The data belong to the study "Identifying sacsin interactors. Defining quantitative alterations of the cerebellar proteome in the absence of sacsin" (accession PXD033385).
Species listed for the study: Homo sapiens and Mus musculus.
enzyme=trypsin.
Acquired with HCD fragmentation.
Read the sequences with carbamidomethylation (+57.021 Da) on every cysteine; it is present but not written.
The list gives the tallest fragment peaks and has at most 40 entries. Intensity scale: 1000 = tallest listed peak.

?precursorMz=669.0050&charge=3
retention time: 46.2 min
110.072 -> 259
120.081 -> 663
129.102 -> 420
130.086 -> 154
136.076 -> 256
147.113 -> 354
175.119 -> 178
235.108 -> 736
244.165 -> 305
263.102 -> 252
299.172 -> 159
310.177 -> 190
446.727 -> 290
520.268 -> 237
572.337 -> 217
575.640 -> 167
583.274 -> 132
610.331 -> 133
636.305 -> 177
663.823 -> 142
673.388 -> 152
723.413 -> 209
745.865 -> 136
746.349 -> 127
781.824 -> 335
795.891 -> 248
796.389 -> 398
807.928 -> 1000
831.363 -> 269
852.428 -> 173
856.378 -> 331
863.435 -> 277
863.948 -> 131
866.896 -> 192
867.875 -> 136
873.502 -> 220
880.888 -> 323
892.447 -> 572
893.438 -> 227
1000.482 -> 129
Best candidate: DFQPVREQIPEDQLYK (high, 90%)
Mods: none
Calculated monoisotopic mass: 2003.9953 Da
Precursor mass error: -1.0 ppm
Cleavages seen: 6 of 15
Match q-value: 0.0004
Protein: Calcium-transporting ATPase (Atp2b3, Q0VF55)
Taxon: Mus musculus
Observed mass: 2003.993 Da
What each peak is:
  120.08 imm. F
  129.10 y1-H2O
  130.09 y1-NH3
  136.08 imm. Y
  147.11 y1
  235.11 a2
  263.10 b2
  310.18 y2
  446.73 y7++
  583.27 int. PEDQL
  610.33 int. PVREQ
  723.41 int. PVREQI
  807.93 y13++
  863.44 y14-NH3++
  892.45 y7
  1000.48 b8